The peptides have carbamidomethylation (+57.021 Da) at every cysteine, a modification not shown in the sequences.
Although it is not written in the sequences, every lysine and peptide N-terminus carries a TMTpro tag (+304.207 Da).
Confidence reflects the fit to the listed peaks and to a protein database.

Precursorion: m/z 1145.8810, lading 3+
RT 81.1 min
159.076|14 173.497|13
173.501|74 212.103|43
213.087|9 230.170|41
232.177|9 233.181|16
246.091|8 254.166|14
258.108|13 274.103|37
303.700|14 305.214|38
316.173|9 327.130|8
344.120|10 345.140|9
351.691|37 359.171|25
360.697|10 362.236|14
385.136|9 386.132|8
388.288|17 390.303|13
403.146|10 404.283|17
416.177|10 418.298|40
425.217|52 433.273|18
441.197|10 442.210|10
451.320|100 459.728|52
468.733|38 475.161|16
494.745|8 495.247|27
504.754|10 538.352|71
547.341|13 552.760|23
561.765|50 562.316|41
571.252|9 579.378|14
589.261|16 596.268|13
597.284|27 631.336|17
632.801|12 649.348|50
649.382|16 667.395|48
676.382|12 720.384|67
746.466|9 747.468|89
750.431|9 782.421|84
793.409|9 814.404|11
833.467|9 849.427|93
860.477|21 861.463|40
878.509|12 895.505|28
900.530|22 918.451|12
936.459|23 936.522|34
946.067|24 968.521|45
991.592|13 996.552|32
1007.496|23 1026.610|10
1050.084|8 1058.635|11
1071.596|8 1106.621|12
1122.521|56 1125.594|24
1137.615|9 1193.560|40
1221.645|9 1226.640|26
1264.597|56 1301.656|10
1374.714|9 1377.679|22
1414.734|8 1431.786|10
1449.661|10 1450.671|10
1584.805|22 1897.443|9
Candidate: GAESAESADAAIMNNDPNFTETIDESK
Match probability: 0.99
Chemical formula: C131[13C]14H229N33[15N]4O56S | Theoretical neutral mass: 3434.6281 Da | Precursor mass error: -2.0 ppm | Intensity explained: 51% | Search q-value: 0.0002 | From protein: Contactin associated protein 2 (Cntnap2, A0A8I6GH02) | Precursor neutral mass: 3434.621 Da | Stretches of unproven order: M13-D16, P17-F19
Peaks accounted for:
159.08  SA internal
212.10  PN internal
213.09  DP internal
246.09  MN internal
258.11  ADA internal
274.10  SAD internal
305.21  tag ion
327.13  NDP internal
344.12  NND internal
345.14  SADA internal
359.17  IMN internal
362.24  b1
403.15  ESAD internal
433.27  b2
451.32  y1
475.16  MNND internal
538.35  y2
562.32  b3
589.26  PNFTE internal
631.34  b4-18
649.35  b4
649.38  y3-18
667.40  y3
720.38  b5
782.42  y4
849.43  b6
895.51  y5
918.45  b7-18
936.46  b7
996.55  y6
1007.50  b8
1122.52  b9
1125.59  y7
1193.56  b10
1226.64  y8
1264.60  b11
1377.68  b12
1584.81  y11

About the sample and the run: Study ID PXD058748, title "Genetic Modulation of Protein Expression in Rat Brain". Species sampled: Rattus norvegicus. Recorded for this sample: material: whole brain. The proteins had been digested by trypsin. Which instrument and fragmentation? Orbitrap Fusion and HCD.